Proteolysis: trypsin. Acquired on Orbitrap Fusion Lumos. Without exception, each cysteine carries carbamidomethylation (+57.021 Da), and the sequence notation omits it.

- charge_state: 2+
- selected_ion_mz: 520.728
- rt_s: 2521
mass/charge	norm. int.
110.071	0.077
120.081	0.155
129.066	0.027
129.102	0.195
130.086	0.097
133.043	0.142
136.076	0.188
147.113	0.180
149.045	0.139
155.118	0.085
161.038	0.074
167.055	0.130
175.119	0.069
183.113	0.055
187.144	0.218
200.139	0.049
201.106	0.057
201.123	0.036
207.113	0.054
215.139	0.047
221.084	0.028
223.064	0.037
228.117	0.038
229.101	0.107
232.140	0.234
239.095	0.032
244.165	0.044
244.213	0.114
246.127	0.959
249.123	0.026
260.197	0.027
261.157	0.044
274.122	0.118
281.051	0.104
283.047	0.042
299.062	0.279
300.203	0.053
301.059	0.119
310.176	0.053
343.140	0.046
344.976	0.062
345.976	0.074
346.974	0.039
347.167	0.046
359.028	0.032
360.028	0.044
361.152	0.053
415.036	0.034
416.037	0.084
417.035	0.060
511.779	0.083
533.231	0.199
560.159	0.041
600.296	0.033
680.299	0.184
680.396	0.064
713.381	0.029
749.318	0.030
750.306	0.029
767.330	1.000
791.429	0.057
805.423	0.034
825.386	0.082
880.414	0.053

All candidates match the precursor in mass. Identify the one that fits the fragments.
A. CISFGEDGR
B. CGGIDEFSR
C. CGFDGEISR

CISFGEDGR, choice A. Matches (b and y ions) = 9 for A, 2 for B and 2 for C.

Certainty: 0.99
Assigned peaks: 175.119 = y1, 232.140 = y2, 347.167 = y3, 533.231 = y5, 680.299 = y6, 767.330 = y7, 880.414 = y8, 274.122 = b2, 361.152 = b3, 749.318 = y7-18, 750.306 = y7-17, 343.140 = b3-18, 133.043 = a1, 246.127 = a2, 183.113 = int(IS-18), 201.123 = int(IS), 120.081 = imm F